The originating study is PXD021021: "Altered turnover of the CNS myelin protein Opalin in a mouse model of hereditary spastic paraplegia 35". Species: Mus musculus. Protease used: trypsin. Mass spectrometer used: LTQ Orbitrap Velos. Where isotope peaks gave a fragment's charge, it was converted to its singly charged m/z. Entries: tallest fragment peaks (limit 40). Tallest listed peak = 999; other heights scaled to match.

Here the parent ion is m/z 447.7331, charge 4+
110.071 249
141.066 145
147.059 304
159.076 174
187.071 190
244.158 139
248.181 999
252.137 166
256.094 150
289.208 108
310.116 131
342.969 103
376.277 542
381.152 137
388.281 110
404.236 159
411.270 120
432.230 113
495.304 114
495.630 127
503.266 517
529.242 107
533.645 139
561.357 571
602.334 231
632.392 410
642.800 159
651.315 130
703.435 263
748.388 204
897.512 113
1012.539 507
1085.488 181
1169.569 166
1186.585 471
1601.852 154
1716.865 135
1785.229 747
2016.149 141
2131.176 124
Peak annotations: 376.277 y1 +K(+229.16), 561.357 y3 +GQ, 632.392 y4 +A, 703.435 y5 +A, 897.512 y7 +GH, 1012.539 y8 +D, 1186.585 y9 +C(+71.04), 503.266 b3 +(+229.16)-ADS, 602.334 b4 +V, 1085.488 b8, 642.800 b11^2+ +AAG, 244.158 y2-NH3^2+, 1169.569 y9-NH3, 310.116 internal DGH, 381.152 internal DGHA, 110.071 Imm-H
Top candidate: (+229.16)-ADSVC(+71.04)DGHAAGQK(+229.16) - 99%
Elemental formula: C68[13C]8H124N20[15N]2O25S | Backbone bonds with an ion: 9 of 12 | Protein's organism: Mus musculus | Order not fixed by the main ion series: A1-S3, G7-H8